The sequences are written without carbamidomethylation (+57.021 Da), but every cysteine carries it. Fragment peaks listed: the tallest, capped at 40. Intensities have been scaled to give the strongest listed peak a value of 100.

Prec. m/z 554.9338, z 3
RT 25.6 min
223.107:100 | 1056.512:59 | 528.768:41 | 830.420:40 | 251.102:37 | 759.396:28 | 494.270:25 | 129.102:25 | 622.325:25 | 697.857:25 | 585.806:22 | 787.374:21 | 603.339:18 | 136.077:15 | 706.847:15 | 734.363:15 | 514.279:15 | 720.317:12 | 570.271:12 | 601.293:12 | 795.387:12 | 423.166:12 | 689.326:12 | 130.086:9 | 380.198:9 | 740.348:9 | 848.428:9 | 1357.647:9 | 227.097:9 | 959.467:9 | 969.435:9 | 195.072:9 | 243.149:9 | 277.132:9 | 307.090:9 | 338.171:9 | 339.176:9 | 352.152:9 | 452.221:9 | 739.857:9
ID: SYELNPEAHQGVYR
Est. probability: 99%
PTMs: none; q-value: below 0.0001; Measured neutral mass: 1661.780 Da; Order not shown by the fragments: S1-Y2, E3-N5, G11-R14
Ions assigned:
223.107:100 [a2+] | 1056.512:59 [y9+] | 528.768:41 [y9++] | 830.420:40 [y7+] | 251.102:37 [b2+] | 759.396:28 [y6+] | 494.270:25 [y4+] | 129.102:25 [none] | 622.325:25 [y5+] | 697.857:25 [y12-H2O++] | 585.806:22 [none] | 787.374:21 [none] | 603.339:18 [none] | 136.077:15 [imm Y] | 706.847:15 [y12++] | 734.363:15 [none] | 514.279:15 [none] | 720.317:12 [none] | 570.271:12 [none] | 601.293:12 [none] | 795.387:12 [none] | 423.166:12 [none] | 689.326:12 [none] | 130.086:9 [none] | 380.198:9 [y6++] | 740.348:9 [none] | 848.428:9 [none] | 1357.647:9 [none] | 227.097:9 [none] | 959.467:9 [y8+] | 969.435:9 [none] | 195.072:9 [none] | 243.149:9 [none] | 277.132:9 [none] | 307.090:9 [none] | 338.171:9 [none] | 339.176:9 [none] | 352.152:9 [a3+] | 452.221:9 [none] | 739.857:9 [none]

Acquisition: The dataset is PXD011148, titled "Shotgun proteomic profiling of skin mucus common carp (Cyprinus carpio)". Source organism: Cyprinus carpio. Sample conditions: material: skin mucus; treatment: non-exposed control; group: non-exposed control. Enzyme used for proteolysis: trypsin. Instrument: TripleTOF 5600.